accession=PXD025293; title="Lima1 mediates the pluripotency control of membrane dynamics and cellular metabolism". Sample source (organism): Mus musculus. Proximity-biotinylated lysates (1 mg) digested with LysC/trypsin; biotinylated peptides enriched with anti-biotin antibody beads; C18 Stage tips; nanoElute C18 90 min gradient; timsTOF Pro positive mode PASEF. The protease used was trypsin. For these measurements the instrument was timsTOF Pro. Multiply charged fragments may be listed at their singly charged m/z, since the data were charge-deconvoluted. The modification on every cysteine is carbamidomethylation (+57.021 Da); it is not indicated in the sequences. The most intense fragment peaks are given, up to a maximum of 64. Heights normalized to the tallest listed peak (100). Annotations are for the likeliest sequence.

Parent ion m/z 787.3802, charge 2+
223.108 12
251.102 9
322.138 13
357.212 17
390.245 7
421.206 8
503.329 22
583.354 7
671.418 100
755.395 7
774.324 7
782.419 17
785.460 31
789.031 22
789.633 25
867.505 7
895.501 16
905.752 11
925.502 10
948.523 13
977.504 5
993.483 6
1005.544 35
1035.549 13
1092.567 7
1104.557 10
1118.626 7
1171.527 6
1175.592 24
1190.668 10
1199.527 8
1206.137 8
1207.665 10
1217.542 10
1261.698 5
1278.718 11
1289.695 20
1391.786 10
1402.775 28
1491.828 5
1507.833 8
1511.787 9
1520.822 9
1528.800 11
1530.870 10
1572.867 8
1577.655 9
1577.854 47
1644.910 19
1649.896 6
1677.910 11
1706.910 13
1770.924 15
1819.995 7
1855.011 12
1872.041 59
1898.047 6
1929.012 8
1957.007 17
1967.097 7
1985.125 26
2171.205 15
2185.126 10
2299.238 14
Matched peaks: y3 = 357.212, y7-H2O = 782.419, b9 = 1217.542, b9-H2O = 1199.527, b5 = 774.324
Candidate: YYFYHGLSWPQL
Chance of being right: 0.50
Observed mass: 1572.746 Da